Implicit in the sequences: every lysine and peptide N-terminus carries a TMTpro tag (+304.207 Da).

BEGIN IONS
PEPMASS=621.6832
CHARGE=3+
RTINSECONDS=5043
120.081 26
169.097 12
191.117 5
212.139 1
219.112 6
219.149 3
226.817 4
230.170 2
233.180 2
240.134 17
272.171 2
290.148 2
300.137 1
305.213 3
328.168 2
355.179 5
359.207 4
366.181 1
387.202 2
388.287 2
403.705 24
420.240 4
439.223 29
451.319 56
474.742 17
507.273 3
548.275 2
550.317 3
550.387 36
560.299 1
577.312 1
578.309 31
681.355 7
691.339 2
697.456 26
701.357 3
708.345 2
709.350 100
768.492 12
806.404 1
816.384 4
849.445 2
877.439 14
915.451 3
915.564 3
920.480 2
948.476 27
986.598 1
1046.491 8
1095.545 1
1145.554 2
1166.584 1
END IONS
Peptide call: DSAMPAAFAFVK
Confidence: 0.99
Modifications: only the fixed ones; Formula: C74[13C]14H137N15[15N]4O22S; Calculated mass: 1862.0257 Da; Matched intensity: 77%; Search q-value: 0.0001; Protein's organism: Bdellovibrio bacteriovorus; Neutral mass: 1862.028 Da; Order not fixed by the main ion series: none
Ion assignments:
mz,ion
120.081,imm(F)
169.097,int. PA
191.117,int. AF-CO
219.112,int. AF
240.134,int. PAA
290.148,int. AAF
300.137,int. AMP
305.213,tag ion
366.181,int. FAF
387.202,int. PAAF
420.240,b1
451.319,y1
507.273,b2
550.317,a3
550.387,y2
560.299,b3-H2O
578.309,b3
681.355,a4
691.339,b4-H2O
697.456,y3
709.350,b4
768.492,y4
806.404,b5
849.445,a6
877.439,b6
915.564,y5
920.480,a7
948.476,b7
986.598,y6
1095.545,b8
1166.584,b9

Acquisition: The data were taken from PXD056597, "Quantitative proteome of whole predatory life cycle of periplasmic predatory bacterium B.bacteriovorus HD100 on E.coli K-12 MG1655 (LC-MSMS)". Sample source (organism): Bdellovibrio bacteriovorus HD100. Experimental condition: strain: HD100 and K-12 MG1655; material: cell pellet; genotype: wild type; medium: Ca/HEPES buffer. Peptides were generated by digestion with trypsin. For these measurements the instrument was Orbitrap Fusion Lumos.